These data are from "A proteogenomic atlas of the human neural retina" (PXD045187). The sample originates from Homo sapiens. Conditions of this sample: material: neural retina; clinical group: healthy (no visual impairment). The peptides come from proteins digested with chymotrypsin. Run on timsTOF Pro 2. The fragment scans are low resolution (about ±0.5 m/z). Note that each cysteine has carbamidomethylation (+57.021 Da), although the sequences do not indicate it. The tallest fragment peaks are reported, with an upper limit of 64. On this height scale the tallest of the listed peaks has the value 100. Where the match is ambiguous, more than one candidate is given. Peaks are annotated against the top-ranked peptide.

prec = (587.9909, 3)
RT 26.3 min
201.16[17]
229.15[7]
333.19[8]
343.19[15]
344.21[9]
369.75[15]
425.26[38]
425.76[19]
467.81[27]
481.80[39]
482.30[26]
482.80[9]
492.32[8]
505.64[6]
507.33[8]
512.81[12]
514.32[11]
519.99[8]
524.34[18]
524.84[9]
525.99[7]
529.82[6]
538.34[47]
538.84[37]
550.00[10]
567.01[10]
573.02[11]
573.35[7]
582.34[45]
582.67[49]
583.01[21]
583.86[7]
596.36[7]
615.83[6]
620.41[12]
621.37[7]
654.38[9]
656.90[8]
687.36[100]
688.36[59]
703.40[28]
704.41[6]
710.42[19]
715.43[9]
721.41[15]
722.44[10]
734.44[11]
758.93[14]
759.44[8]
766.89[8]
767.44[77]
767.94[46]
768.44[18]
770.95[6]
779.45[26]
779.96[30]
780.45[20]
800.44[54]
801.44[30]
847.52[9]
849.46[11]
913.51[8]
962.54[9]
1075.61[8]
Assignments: 687.36: y_5; 767.44: y_12(2+); 688.36: y_5 iso1; 800.44: y_6; 538.34: b_9(2+); 582.34: precursor-H2O(3+); 481.80: b_8(2+); 425.26: b_7(2+); 801.44: y_6 iso1; 703.40: b_6-H2O; 779.45: b_13(2+); 710.42: y_11(2+); 201.16: a_2; 721.41: b_6; 343.19: b_3; 849.46: b_7; 550.00: y_13(3+); 715.43: b_12(2+); 962.54: b_8; 913.51: y_7; 1075.61: b_9; 333.19: y_2; 229.15: b_2; 573.35: y_4-NH3
Rank 1: DLNLKHQILPKEQW
Probability: 0.99
Monoisotopic mass: 1760.9574 Da | Cleavages seen: 9 of 13 | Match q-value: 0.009 | Neutral mass: 1760.951 Da